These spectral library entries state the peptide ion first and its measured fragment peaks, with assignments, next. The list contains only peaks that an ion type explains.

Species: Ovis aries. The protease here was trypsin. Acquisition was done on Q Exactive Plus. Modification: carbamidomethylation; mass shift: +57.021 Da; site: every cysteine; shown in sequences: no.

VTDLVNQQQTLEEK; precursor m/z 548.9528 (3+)
```
{129.102, 100} = y1-18
{130.086, 39} = y1-17
{147.113, 56} = y1
{173.128, 54} = a2
{183.113, 17} = b2-18
{201.123, 77} = b2
{258.145, 32} = y2-18
{276.155, 35} = y2
{298.140, 35} = b3-18
{316.150, 56} = b3
{330.165, 36} = TDL internal
{387.188, 41} = y3-18
{401.242, 30} = a4
{405.202, 35} = y3
{429.234, 56} = b4
{518.282, 38} = y4
{619.334, 50} = y5
{730.362, 29} = y6-17
{747.388, 32} = y6
{752.395, 18} = b7-18
{858.425, 22} = y7-17
{881.437, 18} = b8-17
```
Estimated probability: 99%

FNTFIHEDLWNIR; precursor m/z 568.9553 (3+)
```
{120.081, 100} = imm F
{158.092, 2} = y1-17
{159.091, 6} = imm W
{175.119, 9} = y1
{188.103, 2} = NT-28 internal
{198.087, 2} = NT-18 internal
{201.123, 3} = DL-28 internal
{216.098, 4} = NT internal
{221.128, 7} = TF-28 internal
{229.118, 2} = DL internal
{234.123, 3} = a2
{239.113, 2} = HE-28 internal
{245.093, 5} = b2-17
{249.124, 5} = TF internal
{251.150, 3} = IH internal
{262.118, 5} = b2
{267.109, 5} = HE internal
{288.203, 2} = y2
{345.156, 4} = b3-18
{346.137, 3} = b3-17
{358.161, 2} = EDL internal
{363.166, 5} = b3
{380.193, 2} = IHE internal
{382.135, 4} = HED internal
{385.219, 2} = y3-17
{402.246, 8} = y3
{495.219, 3} = IHED internal
{541.772, 16} = y8(2+)
{588.325, 10} = y4
{598.316, 3} = y9(2+)
{701.409, 16} = y5
{770.390, 2} = y12-18(2+)
{770.881, 2} = y12-17(2+)
{816.434, 16} = y6
{927.466, 2} = y7-18
{945.477, 26} = y7
{1082.536, 25} = y8
{1195.622, 6} = y9
{1342.688, 1} = y10
```
Estimated probability: 99%